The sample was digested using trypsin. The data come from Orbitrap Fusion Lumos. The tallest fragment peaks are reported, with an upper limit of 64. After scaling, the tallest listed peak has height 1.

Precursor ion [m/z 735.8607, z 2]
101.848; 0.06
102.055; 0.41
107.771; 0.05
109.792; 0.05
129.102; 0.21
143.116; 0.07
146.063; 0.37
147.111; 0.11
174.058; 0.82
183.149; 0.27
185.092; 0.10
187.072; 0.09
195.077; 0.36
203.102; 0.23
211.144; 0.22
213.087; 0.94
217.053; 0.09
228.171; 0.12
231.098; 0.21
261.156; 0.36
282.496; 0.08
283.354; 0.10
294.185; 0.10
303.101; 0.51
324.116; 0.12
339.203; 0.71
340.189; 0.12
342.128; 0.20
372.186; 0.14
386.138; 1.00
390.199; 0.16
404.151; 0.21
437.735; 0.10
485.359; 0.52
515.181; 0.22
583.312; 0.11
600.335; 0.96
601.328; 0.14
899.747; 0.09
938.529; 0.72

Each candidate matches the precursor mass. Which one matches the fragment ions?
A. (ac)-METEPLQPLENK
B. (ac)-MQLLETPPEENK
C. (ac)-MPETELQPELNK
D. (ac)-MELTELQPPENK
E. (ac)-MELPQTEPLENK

Answer: A
Per candidate, the matched b and y ions number 8 for A, 4 for B, 4 for C, 5 for D and 6 for E.

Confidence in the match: secure
Assignments: Imm-E (102.055); y1-H2O (129.102); a1 (146.063); y1 (147.111); b1 (174.058); PL-CO internal (183.149); ET-CO internal (203.102); PL internal (211.144); ET-H2O internal (213.087); ET internal (231.098); y2 (261.156); b2 (303.101); PLQ internal (339.203); EPL internal (340.189); y3-H2O (372.186); b3-H2O (386.138); y3 (390.199); b3 (404.151); b4-H2O (515.181); y5-NH3 (583.312); y5 (600.335); y8 (938.529)